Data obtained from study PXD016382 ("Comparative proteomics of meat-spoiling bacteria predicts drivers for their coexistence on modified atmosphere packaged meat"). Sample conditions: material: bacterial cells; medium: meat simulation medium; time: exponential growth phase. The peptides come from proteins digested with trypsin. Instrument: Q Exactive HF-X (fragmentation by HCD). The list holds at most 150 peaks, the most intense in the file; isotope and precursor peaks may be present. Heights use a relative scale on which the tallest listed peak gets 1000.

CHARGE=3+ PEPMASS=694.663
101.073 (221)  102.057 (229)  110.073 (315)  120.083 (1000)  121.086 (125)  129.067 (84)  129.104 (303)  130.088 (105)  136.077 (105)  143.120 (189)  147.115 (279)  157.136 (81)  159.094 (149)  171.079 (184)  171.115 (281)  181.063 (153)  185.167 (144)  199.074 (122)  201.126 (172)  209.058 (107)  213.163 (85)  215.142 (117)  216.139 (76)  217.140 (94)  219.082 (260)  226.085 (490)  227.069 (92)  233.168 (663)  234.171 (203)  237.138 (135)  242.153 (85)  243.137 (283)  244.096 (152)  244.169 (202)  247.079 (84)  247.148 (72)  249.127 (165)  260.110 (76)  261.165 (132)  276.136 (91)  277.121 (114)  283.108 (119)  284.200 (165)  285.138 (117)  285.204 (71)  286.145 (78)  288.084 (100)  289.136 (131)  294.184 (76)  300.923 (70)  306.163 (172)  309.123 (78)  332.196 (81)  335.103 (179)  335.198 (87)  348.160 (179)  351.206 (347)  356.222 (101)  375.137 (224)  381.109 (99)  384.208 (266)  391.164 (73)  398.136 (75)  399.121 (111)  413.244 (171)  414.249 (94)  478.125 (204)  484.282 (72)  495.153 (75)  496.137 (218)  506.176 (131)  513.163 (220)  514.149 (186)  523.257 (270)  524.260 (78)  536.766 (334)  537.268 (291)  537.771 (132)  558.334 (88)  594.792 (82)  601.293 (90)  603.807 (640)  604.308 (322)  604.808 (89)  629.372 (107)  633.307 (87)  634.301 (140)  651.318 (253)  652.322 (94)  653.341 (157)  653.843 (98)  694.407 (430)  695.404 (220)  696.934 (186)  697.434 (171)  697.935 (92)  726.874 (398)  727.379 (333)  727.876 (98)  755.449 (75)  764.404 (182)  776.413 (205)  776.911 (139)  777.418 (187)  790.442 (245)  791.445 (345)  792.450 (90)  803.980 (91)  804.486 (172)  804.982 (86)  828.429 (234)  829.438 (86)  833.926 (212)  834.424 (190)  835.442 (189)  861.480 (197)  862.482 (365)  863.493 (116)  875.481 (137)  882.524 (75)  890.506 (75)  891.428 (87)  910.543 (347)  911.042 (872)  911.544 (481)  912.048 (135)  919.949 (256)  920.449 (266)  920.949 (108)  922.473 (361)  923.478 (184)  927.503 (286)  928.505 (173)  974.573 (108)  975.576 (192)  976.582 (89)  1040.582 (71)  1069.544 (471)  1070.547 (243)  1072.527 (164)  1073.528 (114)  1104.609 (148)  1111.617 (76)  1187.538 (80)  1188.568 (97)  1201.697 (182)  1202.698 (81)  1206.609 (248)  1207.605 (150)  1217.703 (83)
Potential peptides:
1. ENGDDVFVHFSAIQGDGFK (90%)
Modified residues: none | Formula: C93H132N24O31 | Calculated mass: 2080.9490 Da | Intensity explained: 41% | Backbone bonds with an ion: 15 of 18 | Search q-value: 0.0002 | Organism: Carnobacterium maltaromaticum | Observed mass: 2080.967 Da | Stretches of unproven order: E1-N2, G3-D4, G15-D16
Annotation: 101.07: Q immonium; 102.06: a1+; 110.07: H immonium; 120.08: F immonium; 121.09: F immonium 13C; 129.10: y1-H2O+; 130.09: y1-NH3+; 147.12: y1+; 226.09: b2-H2O+; 227.07: b2-NH3+; 244.10: b2+; 283.11: b3-H2O+; 288.08: GDD internal; 294.18: y2+; 351.21: y3+; 384.21: FVH internal; 398.14: b4-H2O+; 399.12: b4-NH3+; 513.16: b5-H2O+; 514.15: b5-NH3+; 523.26: y5+; 524.26: y5+ 13C; 603.81: y11++; 604.31: y11++ 13C; 604.81: y11++ 13C2; 633.31: y6-H2O+; 651.32: y6+; 652.32: y6+ 13C; 653.34: y12++; 653.84: y12++ 13C; 726.87: y13++; 727.38: y13++ 13C; 727.88: y13++ 13C2; 764.40: y7+; 776.41: y14++; 776.91: y14++ 13C; 777.42: y14++ 13C2; 833.93: y15++; 834.42: y15++ 13C; 835.44: y8+; 919.95: y17++; 920.45: y17++ 13C; 920.95: y17++ 13C2; 922.47: y9+; 923.48: y9+ 13C; 1069.54: y10+; 1070.55: y10+ 13C; 1206.61: y11+; 1207.61: y11+ 13C
Probably co-isolated: AVLELAGVADITSK, charge 2, m/z 693.91; its peaks: 171.12: b2+; 284.20: b3+; 335.20: y3+; 413.24: b4+; 790.44: y8+; 861.48: y9+